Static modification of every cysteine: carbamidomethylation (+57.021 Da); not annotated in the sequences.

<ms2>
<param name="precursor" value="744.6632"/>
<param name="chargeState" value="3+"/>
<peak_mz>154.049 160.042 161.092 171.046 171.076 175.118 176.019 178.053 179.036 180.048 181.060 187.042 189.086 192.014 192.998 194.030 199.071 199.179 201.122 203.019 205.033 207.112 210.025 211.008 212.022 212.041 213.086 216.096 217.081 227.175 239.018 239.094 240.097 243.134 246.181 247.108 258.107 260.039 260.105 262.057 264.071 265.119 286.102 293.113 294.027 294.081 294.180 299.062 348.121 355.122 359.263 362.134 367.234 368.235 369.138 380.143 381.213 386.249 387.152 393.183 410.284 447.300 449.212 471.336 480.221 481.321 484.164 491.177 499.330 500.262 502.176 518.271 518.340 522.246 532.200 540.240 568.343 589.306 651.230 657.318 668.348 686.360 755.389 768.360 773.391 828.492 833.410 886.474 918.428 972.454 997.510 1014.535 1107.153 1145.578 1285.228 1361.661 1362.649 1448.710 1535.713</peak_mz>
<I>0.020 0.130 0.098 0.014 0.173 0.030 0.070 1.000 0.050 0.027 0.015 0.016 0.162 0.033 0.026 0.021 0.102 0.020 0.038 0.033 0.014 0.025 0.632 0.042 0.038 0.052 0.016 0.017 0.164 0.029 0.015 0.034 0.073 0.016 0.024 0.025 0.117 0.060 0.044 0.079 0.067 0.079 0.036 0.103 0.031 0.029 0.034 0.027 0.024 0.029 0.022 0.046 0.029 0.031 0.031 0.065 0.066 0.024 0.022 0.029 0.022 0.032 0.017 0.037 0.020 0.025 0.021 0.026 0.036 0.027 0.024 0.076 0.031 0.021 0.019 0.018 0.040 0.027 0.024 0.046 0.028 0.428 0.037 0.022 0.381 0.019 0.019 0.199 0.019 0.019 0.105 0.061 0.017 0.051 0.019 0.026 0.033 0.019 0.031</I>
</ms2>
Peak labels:
y2: 294.18
y3: 381.21
y4: 518.27
y5: 589.31
y6: 686.36
y7: 773.39
y8: 886.47
y9: 1014.54
y10: 1145.58
y12: 1361.66
y14: 1535.71
y14²⁺: 768.36
b2: 189.09
y4-H2O: 500.26
y6-H2O: 668.35
y7-H2O: 755.39
y9-NH3: 997.51
b2-H2O: 171.08
b3-H2O: 258.11
b4-H2O: 387.15
a2: 161.09
internal SEM: 348.12
internal SEY-H2O: 362.13
internal SEY: 380.14
Peptide candidates:
#1 STSEYESSSEMQLSPAHSFK: 99%
Modifications: none | Formula: C94H142N24O37S | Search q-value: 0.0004 | Measured neutral mass: 2230.968 Da | Order not fixed by the main ion series: S1-T2, S3-E6, S9-E10, F19-K20

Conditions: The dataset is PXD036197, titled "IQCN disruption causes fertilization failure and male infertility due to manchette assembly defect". The specimen is from Mus musculus. The study examines how loss of the IQ-motif protein IQCN causes sperm head defects and fertilization failure. Calmodulin was immunoprecipitated from testes of wild-type and Iqcn knockout mice (two per group) and co-precipitated proteins were quantified label-free by LC-MS to find calmodulin-binding proteins altered by IQCN loss. Sample details: strain: C57BL/6J; material: testis; time: 8 weeks of age; extract: calmodulin immunoprecipitation eluate. The peptides come from proteins digested with trypsin. Instrument for these spectra: Q Exactive HF. Processing: isotope clusters collapsed and converted to charge 1; other peaks left as measured.